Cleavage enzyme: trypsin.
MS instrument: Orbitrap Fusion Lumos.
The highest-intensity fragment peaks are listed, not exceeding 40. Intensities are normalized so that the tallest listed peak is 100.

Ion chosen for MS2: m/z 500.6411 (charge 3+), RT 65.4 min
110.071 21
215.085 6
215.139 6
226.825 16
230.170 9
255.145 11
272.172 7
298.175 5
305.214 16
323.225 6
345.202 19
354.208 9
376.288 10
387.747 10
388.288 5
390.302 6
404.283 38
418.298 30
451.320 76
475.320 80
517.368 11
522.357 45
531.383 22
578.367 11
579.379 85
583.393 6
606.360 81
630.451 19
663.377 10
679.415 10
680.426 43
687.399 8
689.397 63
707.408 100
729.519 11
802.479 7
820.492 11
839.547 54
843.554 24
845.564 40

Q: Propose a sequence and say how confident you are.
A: (+304.21)-VAMTLTGAK(+304.21) (0.99)

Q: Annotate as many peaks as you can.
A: 215.139 (int TL) | 305.214 (cleaved tag) | 376.288 (a1) | 404.283 (b1) | 451.320 (y1) | 475.320 (b2) | 522.357 (y2) | 578.367 (a3) | 579.379 (y3) | 606.360 (b3) | 679.415 (a4) | 680.426 (y4) | 689.397 (b4-H2O) | 707.408 (b4) | 802.479 (b5-H2O) | 820.492 (b5)

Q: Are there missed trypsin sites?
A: Count: 0.

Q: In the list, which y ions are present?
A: y1, y2, y3 and y4.